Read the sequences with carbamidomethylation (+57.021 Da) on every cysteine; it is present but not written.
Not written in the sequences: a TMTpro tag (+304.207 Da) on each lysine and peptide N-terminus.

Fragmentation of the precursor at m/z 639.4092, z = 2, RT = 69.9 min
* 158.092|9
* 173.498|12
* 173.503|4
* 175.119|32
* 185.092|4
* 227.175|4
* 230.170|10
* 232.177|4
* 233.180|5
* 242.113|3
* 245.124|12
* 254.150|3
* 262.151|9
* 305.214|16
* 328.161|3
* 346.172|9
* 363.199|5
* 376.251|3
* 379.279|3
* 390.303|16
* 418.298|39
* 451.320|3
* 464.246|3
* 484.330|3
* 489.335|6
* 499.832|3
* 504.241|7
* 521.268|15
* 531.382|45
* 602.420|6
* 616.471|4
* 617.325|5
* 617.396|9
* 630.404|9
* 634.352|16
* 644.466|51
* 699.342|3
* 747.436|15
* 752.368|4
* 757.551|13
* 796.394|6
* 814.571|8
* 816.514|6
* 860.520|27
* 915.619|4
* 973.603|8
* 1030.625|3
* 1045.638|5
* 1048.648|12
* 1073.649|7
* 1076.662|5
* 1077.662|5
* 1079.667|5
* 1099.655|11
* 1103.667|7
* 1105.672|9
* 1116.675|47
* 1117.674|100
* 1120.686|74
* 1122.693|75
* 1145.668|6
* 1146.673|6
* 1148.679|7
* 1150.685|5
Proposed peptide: LLIIGTTSR
Confidence: secure, 99%
Molecular formula: C51[13C]7H105N13[15N]2O16; Error: -0.1 ppm; Intensity explained: 43%; Bond coverage: 8 of 8; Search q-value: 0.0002; Protein: Vesicle-fusing ATPase (Nsf, Q9QUL6); Organism: Rattus norvegicus; Neutral mass: 1276.804 Da; Order not fixed by the main ion series: none
Fragment annotation:
* 158.092|9 (y1-NH3)
* 173.498|12 (unassigned)
* 173.503|4 (unassigned)
* 175.119|32 (y1)
* 185.092|4 (unassigned)
* 227.175|4 (LI internal)
* 230.170|10 (unassigned)
* 232.177|4 (unassigned)
* 233.180|5 (unassigned)
* 242.113|3 (unassigned)
* 245.124|12 (y2-NH3)
* 254.150|3 (unassigned)
* 262.151|9 (y2)
* 305.214|16 (cleaved tag)
* 328.161|3 (unassigned)
* 346.172|9 (y3-NH3)
* 363.199|5 (y3)
* 376.251|3 (unassigned)
* 379.279|3 (unassigned)
* 390.303|16 (a1)
* 418.298|39 (b1)
* 451.320|3 (unassigned)
* 464.246|3 (y4)
* 484.330|3 (unassigned)
* 489.335|6 (unassigned)
* 499.832|3 (unassigned)
* 504.241|7 (y5-NH3)
* 521.268|15 (y5)
* 531.382|45 (b2)
* 602.420|6 (unassigned)
* 616.471|4 (a3)
* 617.325|5 (y6-NH3)
* 617.396|9 (unassigned)
* 630.404|9 (precursor-H2O^2)
* 634.352|16 (y6)
* 644.466|51 (b3)
* 699.342|3 (unassigned)
* 747.436|15 (y7)
* 752.368|4 (unassigned)
* 757.551|13 (b4)
* 796.394|6 (unassigned)
* 814.571|8 (b5)
* 816.514|6 (unassigned)
* 860.520|27 (y8)
* 915.619|4 (b6)
* 973.603|8 (unassigned)
* 1030.625|3 (unassigned)
* 1045.638|5 (unassigned)
* 1048.648|12 (unassigned)
* 1073.649|7 (unassigned)
* 1076.662|5 (unassigned)
* 1077.662|5 (unassigned)
* 1079.667|5 (unassigned)
* 1099.655|11 (unassigned)
* 1103.667|7 (unassigned)
* 1105.672|9 (unassigned)
* 1116.675|47 (unassigned)
* 1117.674|100 (unassigned)
* 1120.686|74 (unassigned)
* 1122.693|75 (unassigned)
* 1145.668|6 (unassigned)
* 1146.673|6 (unassigned)
* 1148.679|7 (unassigned)
* 1150.685|5 (unassigned)

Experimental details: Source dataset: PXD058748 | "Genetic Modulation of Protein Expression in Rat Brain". Taxon: Rattus norvegicus. Sample details: material: whole brain. Digestion of the proteins employed trypsin. MS/MS on Orbitrap Fusion, fragmentation by HCD.